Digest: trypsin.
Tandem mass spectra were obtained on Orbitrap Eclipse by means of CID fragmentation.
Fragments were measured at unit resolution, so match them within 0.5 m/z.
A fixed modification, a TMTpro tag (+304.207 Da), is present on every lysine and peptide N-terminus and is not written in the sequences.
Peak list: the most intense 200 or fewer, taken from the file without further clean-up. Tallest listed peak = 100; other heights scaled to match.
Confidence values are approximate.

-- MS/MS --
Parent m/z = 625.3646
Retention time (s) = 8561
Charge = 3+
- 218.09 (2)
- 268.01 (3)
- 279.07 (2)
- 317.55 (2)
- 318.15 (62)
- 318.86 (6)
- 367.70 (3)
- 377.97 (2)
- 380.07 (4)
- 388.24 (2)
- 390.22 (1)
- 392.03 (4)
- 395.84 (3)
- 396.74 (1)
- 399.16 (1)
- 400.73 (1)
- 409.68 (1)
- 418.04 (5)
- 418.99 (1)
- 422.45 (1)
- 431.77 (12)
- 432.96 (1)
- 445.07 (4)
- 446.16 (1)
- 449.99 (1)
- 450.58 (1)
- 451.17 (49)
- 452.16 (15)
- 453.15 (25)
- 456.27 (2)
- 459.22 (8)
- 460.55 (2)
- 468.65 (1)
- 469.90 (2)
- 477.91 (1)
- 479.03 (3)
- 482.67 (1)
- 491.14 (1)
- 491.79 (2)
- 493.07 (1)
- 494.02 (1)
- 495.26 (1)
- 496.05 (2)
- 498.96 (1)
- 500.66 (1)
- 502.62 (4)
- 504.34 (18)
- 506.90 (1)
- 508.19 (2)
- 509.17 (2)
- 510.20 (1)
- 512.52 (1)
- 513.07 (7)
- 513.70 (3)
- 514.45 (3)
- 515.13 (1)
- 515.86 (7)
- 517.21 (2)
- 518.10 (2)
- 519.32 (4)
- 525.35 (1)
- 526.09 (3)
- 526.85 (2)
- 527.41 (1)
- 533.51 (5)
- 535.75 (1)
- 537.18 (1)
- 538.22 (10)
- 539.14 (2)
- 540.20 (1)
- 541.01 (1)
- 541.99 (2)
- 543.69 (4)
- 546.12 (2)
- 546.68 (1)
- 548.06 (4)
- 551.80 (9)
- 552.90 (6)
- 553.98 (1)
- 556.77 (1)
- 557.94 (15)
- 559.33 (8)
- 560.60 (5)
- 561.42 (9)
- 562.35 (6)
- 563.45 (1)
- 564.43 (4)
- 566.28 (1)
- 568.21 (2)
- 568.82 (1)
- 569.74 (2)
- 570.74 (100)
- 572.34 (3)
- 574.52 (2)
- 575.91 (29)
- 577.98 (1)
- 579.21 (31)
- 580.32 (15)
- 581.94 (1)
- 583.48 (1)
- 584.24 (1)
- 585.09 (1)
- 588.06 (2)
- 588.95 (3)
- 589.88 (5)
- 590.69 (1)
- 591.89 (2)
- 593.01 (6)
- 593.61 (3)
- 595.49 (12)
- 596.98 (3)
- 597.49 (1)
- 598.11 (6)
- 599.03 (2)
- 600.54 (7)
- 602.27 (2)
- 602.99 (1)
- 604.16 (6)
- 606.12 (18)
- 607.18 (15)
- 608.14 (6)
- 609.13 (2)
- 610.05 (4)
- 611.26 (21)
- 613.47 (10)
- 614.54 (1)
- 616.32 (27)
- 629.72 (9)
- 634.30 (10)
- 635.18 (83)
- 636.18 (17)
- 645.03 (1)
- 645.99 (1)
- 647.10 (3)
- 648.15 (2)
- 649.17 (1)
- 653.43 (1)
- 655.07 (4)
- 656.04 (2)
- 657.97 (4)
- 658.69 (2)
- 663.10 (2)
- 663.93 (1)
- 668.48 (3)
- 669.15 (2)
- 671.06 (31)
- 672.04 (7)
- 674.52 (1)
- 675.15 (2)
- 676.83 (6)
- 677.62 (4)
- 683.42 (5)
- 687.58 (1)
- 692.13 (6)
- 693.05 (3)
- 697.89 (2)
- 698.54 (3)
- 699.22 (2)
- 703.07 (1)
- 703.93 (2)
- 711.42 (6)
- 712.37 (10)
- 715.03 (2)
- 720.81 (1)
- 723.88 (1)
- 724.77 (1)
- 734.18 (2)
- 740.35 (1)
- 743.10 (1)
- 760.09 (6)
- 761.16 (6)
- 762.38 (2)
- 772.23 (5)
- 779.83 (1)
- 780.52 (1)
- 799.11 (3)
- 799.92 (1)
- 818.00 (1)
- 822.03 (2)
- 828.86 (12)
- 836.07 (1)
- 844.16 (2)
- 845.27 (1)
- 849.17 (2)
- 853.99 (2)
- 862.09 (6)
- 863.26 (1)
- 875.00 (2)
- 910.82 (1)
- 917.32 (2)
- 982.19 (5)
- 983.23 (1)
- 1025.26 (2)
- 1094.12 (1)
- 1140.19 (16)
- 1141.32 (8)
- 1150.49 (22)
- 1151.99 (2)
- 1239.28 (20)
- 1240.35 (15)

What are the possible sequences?
LTELTYDVPSK
Match probability: 99%

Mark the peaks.
318.15 y(3)^2, 418.04 b(1), 418.99 b(1) iso1, 431.77 b(5)^2, 451.17 y(1), 452.16 y(1) iso1, 504.34 b(6)-18^2, 538.22 y(2), 539.14 y(2) iso1, 570.74 b(7)^2, 611.26 b(8)-18^2, 635.18 y(3), 636.18 y(3) iso1, 712.37 b(10)^2

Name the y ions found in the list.
y1, y2 and y3.